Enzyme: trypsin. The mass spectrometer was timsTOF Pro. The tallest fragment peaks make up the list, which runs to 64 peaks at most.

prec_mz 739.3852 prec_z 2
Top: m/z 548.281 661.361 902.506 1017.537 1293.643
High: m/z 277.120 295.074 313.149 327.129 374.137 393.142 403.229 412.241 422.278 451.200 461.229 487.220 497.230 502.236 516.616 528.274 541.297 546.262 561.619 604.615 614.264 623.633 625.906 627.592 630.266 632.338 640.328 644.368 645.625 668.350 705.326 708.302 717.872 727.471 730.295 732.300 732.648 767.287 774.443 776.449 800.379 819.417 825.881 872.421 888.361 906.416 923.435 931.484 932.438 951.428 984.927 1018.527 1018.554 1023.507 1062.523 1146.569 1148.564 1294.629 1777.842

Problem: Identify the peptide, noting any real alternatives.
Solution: LAFEDQILC[+57.0215]LQK
How sure: very high, 99%
Other possibilities: none close

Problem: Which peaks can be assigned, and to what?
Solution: 461.229 [b4] | 548.281 [y4] | 661.361 [y5] | 774.443 [y6] | 800.379 [b7-NH3] | 902.506 [y7] | 1017.537 [y8] | 1146.569 [y9] | 1293.643 [y10]

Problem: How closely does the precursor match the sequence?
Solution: Taking 739.3896 as the calculated m/z, the error equals -6.0 ppm.

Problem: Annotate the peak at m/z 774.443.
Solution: The peak at m/z 774.443 belongs to y6, i.e. the last 6 residues (ILCLQK), charge 1+.

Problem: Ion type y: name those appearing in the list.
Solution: y4, y5, y6, y7, y8, y9 and y10.